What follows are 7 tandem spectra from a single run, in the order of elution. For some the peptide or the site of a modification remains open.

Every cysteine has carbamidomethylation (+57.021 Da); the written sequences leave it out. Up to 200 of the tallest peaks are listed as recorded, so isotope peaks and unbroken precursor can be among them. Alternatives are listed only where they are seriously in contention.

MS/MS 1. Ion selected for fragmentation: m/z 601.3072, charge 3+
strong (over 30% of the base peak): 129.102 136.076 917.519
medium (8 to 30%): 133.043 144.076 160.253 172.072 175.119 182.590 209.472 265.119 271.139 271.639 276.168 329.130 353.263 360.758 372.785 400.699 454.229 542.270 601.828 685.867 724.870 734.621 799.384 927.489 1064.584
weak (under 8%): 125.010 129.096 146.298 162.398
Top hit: NGVCPAHFSVGSKNVAR picked at isotope +2
ID confidence: 90%
Could also be: none in contention
Mods: only the fixed ones
Monoisotopic mass: 1798.8897 Da
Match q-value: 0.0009
Assignments: 175.12 = y_1, 917.52 = y_9, 1064.58 = y_10, 172.07 = b_2, 271.14 = b_3, 144.08 = a_2, 329.13 = internal CPA, 133.04 = immonium C(cam)

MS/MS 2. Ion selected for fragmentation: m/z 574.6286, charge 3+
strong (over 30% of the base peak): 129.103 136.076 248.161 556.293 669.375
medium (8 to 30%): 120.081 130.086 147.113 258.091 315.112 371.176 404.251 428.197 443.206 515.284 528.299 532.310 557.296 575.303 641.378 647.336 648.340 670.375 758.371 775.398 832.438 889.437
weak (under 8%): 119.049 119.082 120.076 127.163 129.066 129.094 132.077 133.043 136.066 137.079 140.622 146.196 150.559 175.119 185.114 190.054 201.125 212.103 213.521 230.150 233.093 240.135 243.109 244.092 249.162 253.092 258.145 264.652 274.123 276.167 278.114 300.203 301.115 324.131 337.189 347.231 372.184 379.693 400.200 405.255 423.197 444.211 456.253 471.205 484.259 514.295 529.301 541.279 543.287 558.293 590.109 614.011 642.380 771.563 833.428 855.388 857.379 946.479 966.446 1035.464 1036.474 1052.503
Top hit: KGPCIIYNQDQGVTK picked at isotope +1
ID confidence: 99%
Could also be: none in contention
Mods: only the fixed ones
Monoisotopic mass: 1719.8614 Da
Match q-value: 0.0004
Assignments: 147.11 = y_1, 248.16 = y_2, 347.23 = y_3, 404.25 = y_4, 532.31 = y_5, 647.34 = y_6, 775.40 = y_7, 889.44 = y_8, 1052.50 = y_9, 443.21 = b_4, 556.29 = b_5, 669.38 = b_6, 832.44 = b_7, 946.48 = b_8, 129.10 = y_1-H2O, 130.09 = y_1-NH3, 230.15 = y_2-H2O, 514.30 = y_5-H2O, 515.28 = y_5-NH3, 258.15 = y_5-NH3^2, 758.37 = y_7-NH3, 528.30 = a_5, 641.38 = a_6, 201.13 = internal VT, 243.11 = internal NQ, 244.09 = internal QD, 258.09 = internal PC, 274.12 = internal CI, 278.11 = internal YN, 301.12 = internal DQG, 315.11 = internal GPC, 371.18 = internal PCI, 428.20 = internal GPCI, 484.26 = internal PCII, 133.04 = immonium C(cam), 136.08 = immonium Y, 137.08 = immonium Y isotope, 249.16 = y_2 isotope, 405.26 = y_4 isotope, 444.21 = b_4 isotope, 529.30 = a_5 isotope, 557.30 = b_5 isotope, 642.38 = a_6 isotope, 648.34 = y_6 isotope, 670.38 = b_6 isotope

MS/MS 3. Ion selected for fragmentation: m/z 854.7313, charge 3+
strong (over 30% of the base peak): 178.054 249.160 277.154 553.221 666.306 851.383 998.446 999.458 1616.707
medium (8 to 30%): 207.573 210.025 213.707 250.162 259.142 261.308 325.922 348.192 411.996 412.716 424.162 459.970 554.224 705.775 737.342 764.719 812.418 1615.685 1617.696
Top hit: LYAAGENKVGTDESQFNAIMCSR picked at isotope +1
ID confidence: 90%
Could also be: none in contention
Mods: only the fixed ones
Monoisotopic mass: 2560.1686 Da
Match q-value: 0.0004
Assignments: 553.22 = y_4, 666.31 = y_5, 737.34 = y_6, 851.38 = y_7, 998.45 = y_8, 1615.69 = y_14, 277.15 = b_2, 348.19 = b_3, 259.14 = b_2-H2O, 249.16 = a_2, 250.16 = a_2 isotope, 554.22 = y_4 isotope, 999.46 = y_8 isotope

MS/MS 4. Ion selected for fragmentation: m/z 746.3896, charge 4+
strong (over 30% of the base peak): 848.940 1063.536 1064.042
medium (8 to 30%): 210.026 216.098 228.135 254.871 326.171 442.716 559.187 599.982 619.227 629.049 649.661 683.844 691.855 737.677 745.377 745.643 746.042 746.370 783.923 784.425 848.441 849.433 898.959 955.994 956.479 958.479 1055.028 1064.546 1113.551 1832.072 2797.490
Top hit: ITEVQSVVSQNTEALQGAHTEISDLRR picked at isotope +1
ID confidence: 55%
Could also be: none in contention
Assignments: 691.86 = y_12^2, 783.92 = y_14^2, 848.44 = y_15^2, 898.96 = y_16^2, 955.99 = y_17^2, 1063.54 = y_19^2, 1055.03 = y_19-NH3^2, 326.17 = b_3-H2O, 784.43 = y_14^2 isotope, 848.94 = y_15^2 isotope, 1064.04 = y_19^2 isotope, 1064.55 = y_19^2 2nd isotope

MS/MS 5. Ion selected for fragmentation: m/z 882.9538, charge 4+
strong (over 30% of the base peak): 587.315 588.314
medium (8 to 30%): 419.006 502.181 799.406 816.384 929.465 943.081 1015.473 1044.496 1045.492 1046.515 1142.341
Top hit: DAGRGTAAVESLNSEGLKPLFQQLDINDPESVR picked at isotope +2
ID confidence: 60%
Could also be: none in contention
Assignments: 587.32 = y_5, 816.38 = y_7, 929.47 = y_8, 1044.50 = y_9, 799.41 = b_9, 1015.47 = b_11, 588.31 = y_5 isotope, 1045.49 = y_9 isotope

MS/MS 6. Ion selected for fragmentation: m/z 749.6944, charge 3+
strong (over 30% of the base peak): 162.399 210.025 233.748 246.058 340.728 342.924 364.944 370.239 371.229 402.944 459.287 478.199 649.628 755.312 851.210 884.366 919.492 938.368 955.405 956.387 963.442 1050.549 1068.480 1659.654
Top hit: NTHCIEEALQMANQFAQLK picked at isotope +1
ID confidence: 90%
Could also be: none in contention
Mods: only the fixed ones
Monoisotopic mass: 2245.0620 Da
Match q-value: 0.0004
Assignments: 459.29 = y_4, 919.49 = y_8, 1050.55 = y_9, 755.31 = b_6, 884.37 = b_7, 955.41 = b_8, 478.20 = b_8^2, 1068.48 = b_9, 371.23 = y_3-NH3, 938.37 = b_8-NH3

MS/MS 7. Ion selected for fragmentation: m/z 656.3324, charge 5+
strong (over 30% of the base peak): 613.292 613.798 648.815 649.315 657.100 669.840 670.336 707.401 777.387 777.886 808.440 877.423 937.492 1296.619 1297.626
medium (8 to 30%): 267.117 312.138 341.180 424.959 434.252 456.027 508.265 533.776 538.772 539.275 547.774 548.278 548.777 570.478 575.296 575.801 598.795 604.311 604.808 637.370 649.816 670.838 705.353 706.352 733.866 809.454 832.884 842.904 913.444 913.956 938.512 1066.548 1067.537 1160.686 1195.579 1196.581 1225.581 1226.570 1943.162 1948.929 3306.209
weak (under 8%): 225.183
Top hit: VSKHPDESTLMLIAAESGLTEEETAKWFR picked at isotope +2
ID confidence: 99%
Could also be: none in contention
Mods: none
Monoisotopic mass: 3274.6180 Da
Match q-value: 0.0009
Assignments: 508.27 = y_3, 707.40 = y_5, 808.44 = y_6, 937.49 = y_7, 1066.55 = y_8, 533.78 = y_8^2, 1195.58 = y_9, 1296.62 = y_10, 648.82 = y_10^2, 705.35 = y_11^2, 733.87 = y_12^2, 777.39 = y_13^2, 877.42 = y_15^2, 547.77 = b_10^2, 1225.58 = b_11, 613.29 = b_11^2, 669.84 = b_12^2, 832.88 = y_14-H2O^2, 434.25 = b_4-H2O, 538.77 = b_10-H2O^2, 539.28 = b_10-NH3^2, 548.28 = b_10^2 isotope, 548.78 = b_10^2 2nd isotope, 613.80 = b_11^2 isotope, 649.32 = y_10^2 isotope, 649.82 = y_10^2 2nd isotope, 670.34 = b_12^2 isotope, 670.84 = b_12^2 2nd isotope, 777.89 = y_13^2 isotope, 1196.58 = y_9 isotope, 1297.63 = y_10 isotope

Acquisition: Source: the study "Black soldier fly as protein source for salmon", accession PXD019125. Organism of origin: Salmo salar. Sample details: material: skin mucus; time: 7 weeks of feeding. Enzyme used for proteolysis: trypsin. The instrument was Q Exactive, and the fragmentation method was HCD.